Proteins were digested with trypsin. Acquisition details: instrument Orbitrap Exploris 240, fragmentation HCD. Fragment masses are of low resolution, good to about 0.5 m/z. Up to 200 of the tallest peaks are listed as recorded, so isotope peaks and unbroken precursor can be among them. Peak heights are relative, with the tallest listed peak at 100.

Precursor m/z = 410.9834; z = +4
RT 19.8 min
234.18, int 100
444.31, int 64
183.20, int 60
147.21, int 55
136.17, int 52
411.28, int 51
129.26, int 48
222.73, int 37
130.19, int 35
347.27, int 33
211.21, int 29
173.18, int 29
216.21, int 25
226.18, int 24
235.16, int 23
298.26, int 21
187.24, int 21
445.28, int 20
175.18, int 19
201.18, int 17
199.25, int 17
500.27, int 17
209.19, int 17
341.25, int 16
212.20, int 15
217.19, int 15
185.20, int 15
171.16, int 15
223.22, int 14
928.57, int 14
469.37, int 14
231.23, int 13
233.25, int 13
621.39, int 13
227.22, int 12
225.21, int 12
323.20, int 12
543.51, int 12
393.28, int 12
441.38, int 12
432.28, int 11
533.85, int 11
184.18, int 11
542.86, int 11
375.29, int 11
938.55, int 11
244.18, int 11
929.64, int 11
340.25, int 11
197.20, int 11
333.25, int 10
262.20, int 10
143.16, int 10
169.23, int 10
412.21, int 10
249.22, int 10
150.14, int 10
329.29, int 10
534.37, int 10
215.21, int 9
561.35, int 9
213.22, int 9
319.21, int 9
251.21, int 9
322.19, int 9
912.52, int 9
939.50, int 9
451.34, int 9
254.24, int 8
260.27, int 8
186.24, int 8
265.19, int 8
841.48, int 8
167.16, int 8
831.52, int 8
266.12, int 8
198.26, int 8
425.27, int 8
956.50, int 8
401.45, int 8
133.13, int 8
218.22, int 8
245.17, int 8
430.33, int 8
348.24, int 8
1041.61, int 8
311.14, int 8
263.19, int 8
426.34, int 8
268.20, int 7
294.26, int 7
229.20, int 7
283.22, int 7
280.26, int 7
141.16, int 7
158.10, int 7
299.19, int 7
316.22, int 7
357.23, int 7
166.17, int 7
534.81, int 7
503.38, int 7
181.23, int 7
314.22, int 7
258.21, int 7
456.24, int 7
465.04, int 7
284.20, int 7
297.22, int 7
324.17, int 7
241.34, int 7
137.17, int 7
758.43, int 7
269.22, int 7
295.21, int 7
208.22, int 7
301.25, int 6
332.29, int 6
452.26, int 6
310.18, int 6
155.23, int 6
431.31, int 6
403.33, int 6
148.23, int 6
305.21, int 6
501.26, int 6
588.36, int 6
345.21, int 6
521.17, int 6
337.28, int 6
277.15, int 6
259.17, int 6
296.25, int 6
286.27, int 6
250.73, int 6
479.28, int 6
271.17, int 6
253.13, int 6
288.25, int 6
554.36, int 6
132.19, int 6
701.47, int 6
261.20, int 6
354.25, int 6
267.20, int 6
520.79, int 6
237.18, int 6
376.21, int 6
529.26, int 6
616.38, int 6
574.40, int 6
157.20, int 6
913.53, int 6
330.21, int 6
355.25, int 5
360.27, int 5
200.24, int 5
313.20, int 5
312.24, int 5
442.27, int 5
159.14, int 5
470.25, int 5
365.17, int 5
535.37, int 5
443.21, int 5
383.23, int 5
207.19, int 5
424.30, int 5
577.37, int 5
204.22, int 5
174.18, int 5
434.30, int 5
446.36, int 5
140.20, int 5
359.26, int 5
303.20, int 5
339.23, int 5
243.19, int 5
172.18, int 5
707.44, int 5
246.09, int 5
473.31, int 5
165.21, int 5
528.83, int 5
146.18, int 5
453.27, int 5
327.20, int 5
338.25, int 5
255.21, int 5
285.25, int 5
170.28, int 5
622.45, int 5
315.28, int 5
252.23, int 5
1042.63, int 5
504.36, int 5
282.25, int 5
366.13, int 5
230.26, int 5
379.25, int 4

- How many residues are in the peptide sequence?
  Residues: 14.

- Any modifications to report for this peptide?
  No reportable modification.

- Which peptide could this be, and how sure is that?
  KPNEFNRPTIPISK, probability 0.99

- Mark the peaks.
  147.21: y1
209.19: b2-NH3
216.21: y2-H2O
222.73: y4^2
226.18: b2
234.18: y2
322.19: b3-H2O
323.20: b3-NH3
329.29: y3-H2O
340.25: b3
347.27: y3
444.31: y4
445.28: y4 isotope
469.37: b4
470.25: b4 isotope
542.86: b9^2
616.38: b5